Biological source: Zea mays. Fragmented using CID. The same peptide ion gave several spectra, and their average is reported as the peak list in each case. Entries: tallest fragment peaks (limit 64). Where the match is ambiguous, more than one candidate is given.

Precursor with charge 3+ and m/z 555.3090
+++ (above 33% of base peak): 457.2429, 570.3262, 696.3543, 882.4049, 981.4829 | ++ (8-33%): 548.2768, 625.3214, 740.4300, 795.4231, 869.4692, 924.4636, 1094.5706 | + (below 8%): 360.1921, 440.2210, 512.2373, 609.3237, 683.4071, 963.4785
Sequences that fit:
1. SSVTHLAVEGILPGQR: 99%
Modifications: none
Explained intensity: 85%
Order not shown by the fragments: S1-H5, G14-R16
Identified fragments: [(360.1921, "y3"), (457.2429, "y4"), (570.3262, "y5"), (683.4071, "y6"), (740.4300, "y7"), (869.4692, "y8"), (512.2373, "b5"), (625.3214, "b6"), (696.3543, "b7"), (795.4231, "b8"), (924.4636, "b9"), (981.4829, "b10"), (1094.5706, "b11"), (440.2210, "y4-NH3"), (963.4785, "b10-H2O")]